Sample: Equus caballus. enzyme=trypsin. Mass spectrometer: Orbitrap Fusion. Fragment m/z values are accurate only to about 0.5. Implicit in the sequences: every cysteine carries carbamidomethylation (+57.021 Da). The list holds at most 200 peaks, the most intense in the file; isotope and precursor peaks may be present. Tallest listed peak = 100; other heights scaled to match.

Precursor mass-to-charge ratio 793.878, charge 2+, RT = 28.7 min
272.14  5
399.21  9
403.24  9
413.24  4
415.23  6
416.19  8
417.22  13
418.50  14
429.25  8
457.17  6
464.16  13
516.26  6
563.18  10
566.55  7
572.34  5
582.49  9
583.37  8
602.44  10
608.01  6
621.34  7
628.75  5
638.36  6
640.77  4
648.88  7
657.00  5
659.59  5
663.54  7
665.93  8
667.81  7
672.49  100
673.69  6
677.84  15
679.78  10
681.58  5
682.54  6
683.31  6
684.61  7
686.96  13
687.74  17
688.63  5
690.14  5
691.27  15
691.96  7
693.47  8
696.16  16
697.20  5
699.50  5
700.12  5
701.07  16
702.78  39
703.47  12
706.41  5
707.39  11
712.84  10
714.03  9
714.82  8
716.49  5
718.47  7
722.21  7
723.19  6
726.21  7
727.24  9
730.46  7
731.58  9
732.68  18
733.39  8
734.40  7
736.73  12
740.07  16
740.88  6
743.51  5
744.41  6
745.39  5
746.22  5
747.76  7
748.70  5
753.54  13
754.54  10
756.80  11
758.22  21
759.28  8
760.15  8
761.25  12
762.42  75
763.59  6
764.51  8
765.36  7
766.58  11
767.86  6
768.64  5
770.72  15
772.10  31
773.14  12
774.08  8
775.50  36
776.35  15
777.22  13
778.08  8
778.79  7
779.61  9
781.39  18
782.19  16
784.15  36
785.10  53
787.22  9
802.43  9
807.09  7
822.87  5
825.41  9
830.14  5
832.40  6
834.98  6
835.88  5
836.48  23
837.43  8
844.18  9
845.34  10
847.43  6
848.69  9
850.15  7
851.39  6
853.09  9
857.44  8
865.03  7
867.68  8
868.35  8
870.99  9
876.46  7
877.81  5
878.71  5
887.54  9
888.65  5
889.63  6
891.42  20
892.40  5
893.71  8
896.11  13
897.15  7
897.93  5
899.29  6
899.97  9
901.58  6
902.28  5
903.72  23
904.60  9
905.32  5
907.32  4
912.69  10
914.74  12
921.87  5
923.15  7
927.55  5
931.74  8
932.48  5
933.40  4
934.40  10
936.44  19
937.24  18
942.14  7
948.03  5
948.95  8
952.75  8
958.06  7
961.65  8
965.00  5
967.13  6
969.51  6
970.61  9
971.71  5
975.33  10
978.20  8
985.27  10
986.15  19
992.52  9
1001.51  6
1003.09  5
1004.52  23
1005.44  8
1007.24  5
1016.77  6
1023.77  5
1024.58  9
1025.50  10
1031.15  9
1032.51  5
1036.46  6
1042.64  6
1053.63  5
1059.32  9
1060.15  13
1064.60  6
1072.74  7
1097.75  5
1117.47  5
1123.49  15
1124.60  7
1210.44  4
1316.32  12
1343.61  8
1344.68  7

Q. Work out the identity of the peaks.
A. 464.16: y3, 563.18: y4, 691.27: y5, 762.42: y6, 891.42: y7, 1004.52: y8, 1343.61: y11, 672.49: y11^2, 825.41: b7, 1024.58: b9, 1123.49: b10, 744.41: y6-H2O, 785.10: prec-H2O^2, 763.59: y6 13C, 892.40: y7 13C, 1005.44: y8 13C, 1124.60: b10 13C, 1344.68: y11 13C

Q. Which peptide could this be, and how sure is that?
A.
#1 DQPELLEAQVCER	confident